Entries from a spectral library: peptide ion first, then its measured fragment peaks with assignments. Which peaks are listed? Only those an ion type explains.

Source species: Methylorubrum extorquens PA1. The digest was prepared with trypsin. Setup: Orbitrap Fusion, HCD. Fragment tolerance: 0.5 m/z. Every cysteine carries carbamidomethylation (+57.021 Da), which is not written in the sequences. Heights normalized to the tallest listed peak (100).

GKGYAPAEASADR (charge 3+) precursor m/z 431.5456
169.06  20 "b2-17"
175.21  53 "y1"
314.20  24 "b7-18^2"
343.14  26 "y3-18"
360.48  27 "y7^2"
361.12  70 "y3"
425.76  21 "precursor-18^3"
448.21  100 "y4"
449.36  18 "y4 isotope"
477.21  57 "b5"
502.11  31 "b11^2"
519.17  59 "y5"
648.33  43 "y6"
Assignment confidence: 0.99

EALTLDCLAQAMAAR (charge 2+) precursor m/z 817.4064
175.16  25 "y1"
201.12  34 "b2"
246.16  16 "y2"
296.13  31 "b3-18"
314.05  13 "b3"
397.18  53 "b4-18"
398.35  12 "b4-18 isotope"
415.18  23 "b4"
448.23  30 "y4"
519.33  29 "y5"
528.35  16 "b5"
647.31  49 "y6"
648.45  10 "y6 isotope"
718.47  60 "y7"
719.51  14 "y7 isotope"
808.72  11 "precursor-18^2"
831.47  32 "y8"
832.28  16 "y8 isotope"
991.54  63 "y9"
1106.59  100 "y10"
1107.64  15 "y10 isotope"
1219.63  45 "y11"
1220.63  11 "y11 isotope"
1320.86  31 "y12"
1321.87  12 "y12 isotope"
Assignment confidence: 0.99